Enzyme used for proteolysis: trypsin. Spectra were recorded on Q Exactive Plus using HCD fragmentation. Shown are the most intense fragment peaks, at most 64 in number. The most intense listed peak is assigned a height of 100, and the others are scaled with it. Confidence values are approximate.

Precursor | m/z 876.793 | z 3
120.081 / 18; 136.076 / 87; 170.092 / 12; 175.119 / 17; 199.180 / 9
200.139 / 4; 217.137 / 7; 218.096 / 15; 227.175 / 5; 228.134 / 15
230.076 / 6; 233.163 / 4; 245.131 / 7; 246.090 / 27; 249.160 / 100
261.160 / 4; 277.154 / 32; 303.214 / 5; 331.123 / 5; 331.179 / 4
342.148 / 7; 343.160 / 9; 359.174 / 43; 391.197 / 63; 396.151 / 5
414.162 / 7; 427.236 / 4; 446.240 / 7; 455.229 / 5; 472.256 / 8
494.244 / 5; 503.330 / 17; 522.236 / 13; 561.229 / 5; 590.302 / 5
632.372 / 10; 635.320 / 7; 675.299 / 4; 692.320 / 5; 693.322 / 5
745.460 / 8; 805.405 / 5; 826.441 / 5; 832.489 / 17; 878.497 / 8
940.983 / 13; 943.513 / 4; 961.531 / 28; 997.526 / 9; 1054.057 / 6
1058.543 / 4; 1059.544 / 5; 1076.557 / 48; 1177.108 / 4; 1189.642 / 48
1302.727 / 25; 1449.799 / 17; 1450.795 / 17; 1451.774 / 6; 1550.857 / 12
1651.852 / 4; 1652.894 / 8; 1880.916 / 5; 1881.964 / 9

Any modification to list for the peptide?
None to report.

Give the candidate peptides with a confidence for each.
* YINMLINDTTFLLDESLESLKR - 99%

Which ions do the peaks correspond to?
y1 +R	175.12
y2 +K	303.21
y4 +SL	503.33
y5 +E	632.37
y6 +L	745.46
y7 +S	832.49
y8 +E	961.53
y9 +D	1076.56
y10 +L	1189.64
y11 +L	1302.73
y12 +F	1449.80
y14++ +TT	826.44
y16++ +ND	940.98
y17++ +I	997.53
b2 +YI	277.15
b3 +N	391.20
b4 +M	522.24
b5 +L	635.32
y3-NH3++	200.14
y8-H2O	943.51
y9-H2O	1058.54
a2	249.16
a4	494.24
int(LI-CO)	199.18
int(ML-CO)	217.14
int(NM-CO)	218.10
int(LI)	227.18
int(IN)	228.13
int(ND)	230.08
int(FL-CO)	233.16
int(ML)	245.13
int(NM)	246.09
int(FL)	261.16
int(NDT)	331.12
int(IND)	343.16
int(INM)	359.17
int(INML)	472.26
Imm-F	120.08
Imm-Y	136.08
y9-H2O 13C	1059.54
y12 13C	1450.80

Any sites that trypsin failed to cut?
1 (after K21).

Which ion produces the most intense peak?
The peak at m/z 249.160 belongs to a2, i.e. the first 2 residues (YI), charge 1+, minus CO.